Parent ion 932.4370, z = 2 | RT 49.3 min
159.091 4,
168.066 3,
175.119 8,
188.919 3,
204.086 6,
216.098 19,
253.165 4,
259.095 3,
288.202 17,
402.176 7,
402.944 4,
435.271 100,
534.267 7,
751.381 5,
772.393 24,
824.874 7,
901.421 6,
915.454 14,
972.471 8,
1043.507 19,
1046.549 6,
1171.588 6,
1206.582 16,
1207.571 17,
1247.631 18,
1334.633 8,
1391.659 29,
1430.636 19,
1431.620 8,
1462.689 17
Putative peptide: SQWAGGAYAAEPEENKR (firm)
Modified residues: none | Calculated mass: 1862.8547 Da | Precursor mass error: +2.5 ppm | Protein: Pancreas/duodenum homeobox protein 1 (Pdx1, P52947) | Organism: Rattus norvegicus | Measured neutral mass: 1862.859 Da | Residues whose order the peaks leave open: S1-Q2, G6-A7, A10-E11, P12-K16
Ion assignments: {"175.119": "y1", "772.393": "y6", "972.471": "y8", "1043.507": "y9", "1206.582": "y10", "1334.633": "y12", "1391.659": "y13", "1462.689": "y14", "216.098": "b2", "402.176": "b3", "159.091": "immonium W"}

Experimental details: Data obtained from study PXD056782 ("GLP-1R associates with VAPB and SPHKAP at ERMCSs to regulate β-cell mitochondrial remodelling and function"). The specimen is from Rattus norvegicus. The study asks how the activated GLP-1 receptor in pancreatic beta cells links to mitochondrial remodelling. Anti-FLAG co-immunoprecipitates from rat INS-1 832/3 cells stably expressing SNAP/FLAG-tagged human GLP-1R were analysed by label-free LC-MS/MS to define receptor interactors under vehicle versus brief agonist stimulation. The sample: material: beta cell line (insulinoma cells); extract: anti-FLAG co-immunoprecipitate, on-bead tryptic digest. The proteins underwent trypsin digestion. Instrument used: Q Exactive. Fragmentation used: HCD.